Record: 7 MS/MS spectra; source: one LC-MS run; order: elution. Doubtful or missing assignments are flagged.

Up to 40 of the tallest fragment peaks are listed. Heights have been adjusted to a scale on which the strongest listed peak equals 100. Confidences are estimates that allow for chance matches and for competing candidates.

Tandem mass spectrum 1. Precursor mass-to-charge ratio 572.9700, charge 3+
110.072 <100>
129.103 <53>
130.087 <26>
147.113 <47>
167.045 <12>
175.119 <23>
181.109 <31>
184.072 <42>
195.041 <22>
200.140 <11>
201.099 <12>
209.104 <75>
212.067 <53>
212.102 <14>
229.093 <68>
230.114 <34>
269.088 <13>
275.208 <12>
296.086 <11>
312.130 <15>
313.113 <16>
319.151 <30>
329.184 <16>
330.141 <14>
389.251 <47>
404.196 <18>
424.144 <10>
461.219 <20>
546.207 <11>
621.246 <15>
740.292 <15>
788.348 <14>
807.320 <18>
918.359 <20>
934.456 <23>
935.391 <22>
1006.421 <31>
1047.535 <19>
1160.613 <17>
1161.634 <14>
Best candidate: NNTQVLINC[+57.0215]RN[+0.9840]NKK, 55%; NNTQVLINC[+57.0215]RNN[+0.9840]KK, 25%; NNTQVLIN[+0.9840]C[+57.0215]RNNKK, 5%
Protein's organism: Homo sapiens
Annotated peaks for the leading candidate: 147.113 [y1]; 275.208 [y2]; 389.251 [y3]; 934.456 [y7]; 1047.535 [y8]; 1160.613 [y9]; 229.093 [b2]; 330.141 [b3]; 129.103 [y1-H2O]; 130.087 [y1-NH3]; 212.067 [b2-NH3]; 312.130 [b3-H2O]; 313.113 [b3-NH3]; 201.099 [a2]; 329.184 [int(TQV)]; 546.207 [int(NC[+57.0215]RN[+0.9840])]

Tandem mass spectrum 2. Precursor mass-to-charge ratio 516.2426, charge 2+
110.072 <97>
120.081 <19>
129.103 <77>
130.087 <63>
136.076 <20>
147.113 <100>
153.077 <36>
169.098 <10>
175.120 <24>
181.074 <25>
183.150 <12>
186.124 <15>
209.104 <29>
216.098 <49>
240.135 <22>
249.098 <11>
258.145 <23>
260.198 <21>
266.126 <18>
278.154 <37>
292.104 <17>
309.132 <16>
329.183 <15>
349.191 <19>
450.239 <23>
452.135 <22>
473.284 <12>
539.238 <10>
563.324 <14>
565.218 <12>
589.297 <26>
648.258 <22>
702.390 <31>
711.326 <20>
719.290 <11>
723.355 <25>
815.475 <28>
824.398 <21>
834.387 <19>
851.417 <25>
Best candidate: [+43.0058]-HQC[+57.0215]ITAMK, 99%
Calculated mass: 1030.4688 Da
Protein's organism: Homo sapiens
Annotated peaks: 147.113 [y1]; 278.154 [y2]; 349.191 [y3]; 450.239 [y4]; 563.324 [y5]; 723.355 [y6]; 851.417 [y7]; 181.074 [b1]; 309.132 [b2]; 129.103 [y1-H2O]; 130.087 [y1-NH3]; 834.387 [y7-NH3]; 292.104 [b2-NH3]; 452.135 [b3-NH3]; 565.218 [b4-NH3]; 153.077 [a1]; 110.072 [H immonium]

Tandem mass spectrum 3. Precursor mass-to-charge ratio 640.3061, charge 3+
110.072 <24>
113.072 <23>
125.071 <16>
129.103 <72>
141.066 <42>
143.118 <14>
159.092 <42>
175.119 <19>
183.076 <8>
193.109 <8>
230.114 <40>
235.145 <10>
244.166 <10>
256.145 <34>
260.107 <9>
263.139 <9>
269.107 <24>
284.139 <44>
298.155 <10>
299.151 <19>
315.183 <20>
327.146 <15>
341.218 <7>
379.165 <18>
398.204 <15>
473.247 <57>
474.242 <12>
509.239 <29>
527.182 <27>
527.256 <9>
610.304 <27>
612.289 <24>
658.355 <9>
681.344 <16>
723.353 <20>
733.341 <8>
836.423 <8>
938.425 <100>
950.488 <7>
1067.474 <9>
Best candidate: [+43.0058]-PWKPGDKEPC[+57.0215]AHPNSR, 99%
Calculated mass: 1917.8904 Da
Protein's organism: Homo sapiens
Annotated peaks: 175.119 [y1]; 473.247 [y4]; 610.304 [y5]; 681.344 [y6]; 938.425 [y8]; 1067.474 [y9]; 141.066 [b1]; 327.146 [b2]; 113.072 [a1]; 299.151 [a2]; 315.183 [int(WK)]; 398.204 [int(KPGD)]; 110.072 [H immonium]; 159.092 [W immonium]

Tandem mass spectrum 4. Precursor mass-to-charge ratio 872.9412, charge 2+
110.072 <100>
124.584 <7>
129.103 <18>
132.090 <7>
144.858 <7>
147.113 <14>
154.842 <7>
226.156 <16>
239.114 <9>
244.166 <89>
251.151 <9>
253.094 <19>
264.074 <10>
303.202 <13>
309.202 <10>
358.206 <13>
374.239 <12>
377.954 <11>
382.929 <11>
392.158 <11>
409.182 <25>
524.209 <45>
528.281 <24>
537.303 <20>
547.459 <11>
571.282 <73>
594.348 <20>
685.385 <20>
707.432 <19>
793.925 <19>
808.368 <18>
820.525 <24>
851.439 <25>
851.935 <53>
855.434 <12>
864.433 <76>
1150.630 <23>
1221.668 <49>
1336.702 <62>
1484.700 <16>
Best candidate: [+43.0058]-DLHDANTDLIGRHPK, 99%
Calculated mass: 1743.8652 Da
Protein's organism: Homo sapiens
Annotated peaks: 147.113 [y1]; 244.166 [y2]; 594.348 [y5]; 707.432 [y6]; 820.525 [y7]; 1150.630 [y10]; 1221.668 [y11]; 1336.702 [y12]; 793.925 [y14(2+)]; 409.182 [b3]; 524.209 [b4]; 129.103 [y1-H2O]; 226.156 [y2-H2O]; 1484.700 [b13-NH3]; 864.433 [p-NH3(2+)]; 251.151 [int(LH)]; 253.094 [int(HD)]; 110.072 [H immonium]

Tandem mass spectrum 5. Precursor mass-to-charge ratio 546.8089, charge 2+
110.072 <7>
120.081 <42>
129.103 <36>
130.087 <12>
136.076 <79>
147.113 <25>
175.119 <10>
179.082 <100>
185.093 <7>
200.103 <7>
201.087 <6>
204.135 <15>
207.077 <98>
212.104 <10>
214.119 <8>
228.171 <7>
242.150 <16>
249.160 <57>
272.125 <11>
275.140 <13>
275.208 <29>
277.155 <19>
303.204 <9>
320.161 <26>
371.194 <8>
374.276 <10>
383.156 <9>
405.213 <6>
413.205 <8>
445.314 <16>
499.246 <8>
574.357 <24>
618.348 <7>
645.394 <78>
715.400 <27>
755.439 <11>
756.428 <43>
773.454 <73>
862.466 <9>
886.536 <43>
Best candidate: [+43.0058]-YLQAEAVKK, 99%
Calculated mass: 1091.5975 Da
Protein's organism: Homo sapiens
Annotated peaks: 147.113 [y1]; 275.208 [y2]; 374.276 [y3]; 445.314 [y4]; 574.357 [y5]; 645.394 [y6]; 773.454 [y7]; 886.536 [y8]; 207.077 [b1]; 320.161 [b2]; 129.103 [y1-H2O]; 130.087 [y1-NH3]; 755.439 [y7-H2O]; 756.428 [y7-NH3]; 179.082 [a1]; 200.103 [int(QA)]; 201.087 [int(AE)]; 228.171 [int(VK)]; 242.150 [int(LQ)]; 272.125 [int(AEA)]; 371.194 [int(AEAV)]; 136.076 [Y immonium]

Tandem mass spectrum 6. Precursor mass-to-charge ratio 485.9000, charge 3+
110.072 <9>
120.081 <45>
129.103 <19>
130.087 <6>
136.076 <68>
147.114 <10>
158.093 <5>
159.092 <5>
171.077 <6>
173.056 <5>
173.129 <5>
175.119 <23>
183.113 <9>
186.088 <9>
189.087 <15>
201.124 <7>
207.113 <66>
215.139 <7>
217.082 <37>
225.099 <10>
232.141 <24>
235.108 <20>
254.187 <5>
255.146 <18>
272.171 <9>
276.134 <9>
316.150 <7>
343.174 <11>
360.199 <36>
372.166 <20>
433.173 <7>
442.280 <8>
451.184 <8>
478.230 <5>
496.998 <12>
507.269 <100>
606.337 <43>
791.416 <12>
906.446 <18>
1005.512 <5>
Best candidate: AYSEVDGQVFQGR, 99%
Calculated mass: 1454.6790 Da
Protein's organism: Homo sapiens
Annotated peaks: 175.119 [y1]; 232.141 [y2]; 360.199 [y3]; 507.269 [y4]; 606.337 [y5]; 791.416 [y7]; 906.446 [y8]; 1005.512 [y9]; 235.108 [b2]; 451.184 [b4]; 158.093 [y1-NH3]; 343.174 [y3-NH3]; 433.173 [b4-H2O]; 207.113 [a2]; 173.056 [int(DG)]; 186.088 [int(GQ)]; 189.087 [int(SE-CO)]; 217.082 [int(SE)]; 276.134 [int(FQ)]; 316.150 [int(SEV)]; 120.081 [F immonium]; 136.076 [Y immonium]

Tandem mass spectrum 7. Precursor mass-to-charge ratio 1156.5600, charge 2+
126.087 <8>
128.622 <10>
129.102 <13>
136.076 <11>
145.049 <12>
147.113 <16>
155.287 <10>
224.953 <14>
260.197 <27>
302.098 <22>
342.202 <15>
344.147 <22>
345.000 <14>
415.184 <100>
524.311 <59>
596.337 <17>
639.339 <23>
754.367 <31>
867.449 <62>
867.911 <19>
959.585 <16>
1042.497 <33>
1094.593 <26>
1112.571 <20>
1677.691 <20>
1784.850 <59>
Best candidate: LDDAIEDC[+57.0215]TNAVKLDDTYIK, 99%
Calculated mass: 2311.0890 Da
Protein's organism: Homo sapiens
Annotated peaks: 147.113 [y1]; 260.197 [y2]; 524.311 [y4]; 639.339 [y5]; 754.367 [y6]; 867.449 [y7]; 1094.593 [y9]; 1784.850 [y15]; 1042.497 [y18(2+)]; 344.147 [b3]; 415.184 [b4]; 129.102 [y1-H2O]; 302.098 [int(DDA)]; 136.076 [Y immonium]

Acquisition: This one is from Homo sapiens. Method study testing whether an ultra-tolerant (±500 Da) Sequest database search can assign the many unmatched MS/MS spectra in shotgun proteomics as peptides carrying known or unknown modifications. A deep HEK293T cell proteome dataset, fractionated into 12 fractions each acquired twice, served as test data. Conditions of this sample: strain: HEK293T; material: cells; method: Q Exactive, data-dependent MS/MS. The sample was digested using trypsin. Frag. method: HCD.